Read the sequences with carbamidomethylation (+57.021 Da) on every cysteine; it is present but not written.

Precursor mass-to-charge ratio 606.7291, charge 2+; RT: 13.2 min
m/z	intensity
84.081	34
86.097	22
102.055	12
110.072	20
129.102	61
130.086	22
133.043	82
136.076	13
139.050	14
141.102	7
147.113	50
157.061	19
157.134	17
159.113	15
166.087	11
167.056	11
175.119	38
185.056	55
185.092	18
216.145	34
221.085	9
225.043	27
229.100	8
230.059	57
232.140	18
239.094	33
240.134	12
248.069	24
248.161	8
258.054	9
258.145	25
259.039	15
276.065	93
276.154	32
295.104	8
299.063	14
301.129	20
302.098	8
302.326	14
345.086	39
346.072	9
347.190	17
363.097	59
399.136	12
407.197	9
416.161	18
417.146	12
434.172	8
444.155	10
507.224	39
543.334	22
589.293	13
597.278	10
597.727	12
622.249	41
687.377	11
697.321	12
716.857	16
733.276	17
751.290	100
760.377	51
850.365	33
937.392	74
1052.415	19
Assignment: CDSVEDCAEK (confidence 99%)
Formula: C45H73N13O22S2; Calculated monoisotopic mass: 1211.4435 Da; Error: +0.2 ppm; Share of listed intensity explained: 55%; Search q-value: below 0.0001; Residues whose order the peaks leave open: none
Fragment ions: imm K-NH3 at 84.08, imm E at 102.06, y1-H2O at 129.10, y1-NH3 at 130.09, a1 at 133.04, y1 at 147.11, a2 at 248.07, b2-H2O at 258.05, y2-H2O at 258.15, b2 at 276.07, y2 at 276.15, b3-H2O at 345.09, y3 at 347.19, b3 at 363.10, b4-H2O at 444.16, y4 at 507.22, prec-H2O 2+ at 597.73, y5 at 622.25, y6-H2O at 733.28, y6 at 751.29, y7 at 850.37, y8 at 937.39, y9 at 1052.42

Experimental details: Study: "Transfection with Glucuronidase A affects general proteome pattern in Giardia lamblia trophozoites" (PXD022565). Species: Giardia duodenalis assemblage B. Experimental condition: strain: WBC6; material: trophozoites; genotype: wild type (untransfected); medium: modified TYI-S-33. Cleavage enzyme: trypsin. The peptide ions were fragmented by HCD; the mass spectrometer was Q Exactive HF.